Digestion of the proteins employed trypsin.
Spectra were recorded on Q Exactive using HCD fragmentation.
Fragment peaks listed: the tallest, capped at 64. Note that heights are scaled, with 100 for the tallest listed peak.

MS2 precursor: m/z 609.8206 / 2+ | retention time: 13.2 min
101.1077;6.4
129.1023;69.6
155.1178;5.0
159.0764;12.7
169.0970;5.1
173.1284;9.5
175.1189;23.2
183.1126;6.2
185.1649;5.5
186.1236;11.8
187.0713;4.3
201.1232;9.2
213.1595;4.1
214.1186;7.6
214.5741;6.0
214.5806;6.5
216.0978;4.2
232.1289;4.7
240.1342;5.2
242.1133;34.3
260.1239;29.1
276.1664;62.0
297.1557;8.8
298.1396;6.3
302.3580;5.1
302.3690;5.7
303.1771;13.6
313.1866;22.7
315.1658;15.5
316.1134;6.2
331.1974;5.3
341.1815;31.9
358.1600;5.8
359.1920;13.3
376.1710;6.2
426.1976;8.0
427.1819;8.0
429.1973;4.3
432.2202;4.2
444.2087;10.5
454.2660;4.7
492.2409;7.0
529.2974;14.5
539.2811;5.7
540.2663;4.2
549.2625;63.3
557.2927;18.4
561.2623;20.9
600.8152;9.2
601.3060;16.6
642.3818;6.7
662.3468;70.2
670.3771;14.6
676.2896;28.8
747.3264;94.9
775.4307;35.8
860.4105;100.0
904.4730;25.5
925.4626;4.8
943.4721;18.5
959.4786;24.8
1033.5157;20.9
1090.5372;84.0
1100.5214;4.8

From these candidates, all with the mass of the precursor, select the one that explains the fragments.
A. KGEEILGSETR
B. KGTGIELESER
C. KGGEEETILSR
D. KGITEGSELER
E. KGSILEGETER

Select A (KGEEILGSETR). b and y ion matches: 15 for A, 4 for B, 4 for C, 5 for D and 4 for E.

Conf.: 0.99
Interpreted peaks: 175.1189: y1, 276.1664: y2, 492.2409: y4, 549.2625: y5, 662.3468: y6, 775.4307: y7, 904.4730: y8, 1033.5157: y9, 1090.5372: y10, 186.1236: b2, 315.1658: b3, 444.2087: b4, 557.2927: b5, 670.3771: b6, 943.4721: b9, 169.0970: b2-NH3, 297.1557: b3-H2O, 298.1396: b3-NH3, 426.1976: b4-H2O, 427.1819: b4-NH3, 539.2811: b5-H2O, 540.2663: b5-NH3, 925.4626: b9-H2O, 101.1077: a1, 529.2974: a5, 642.3818: a6, 600.8152: p-H2O^2+, 601.3060: p-NH3^2+, 159.0764: internal GE-CO, 187.0713: internal GE, 316.1134: internal GEE, 429.1973: internal GEEI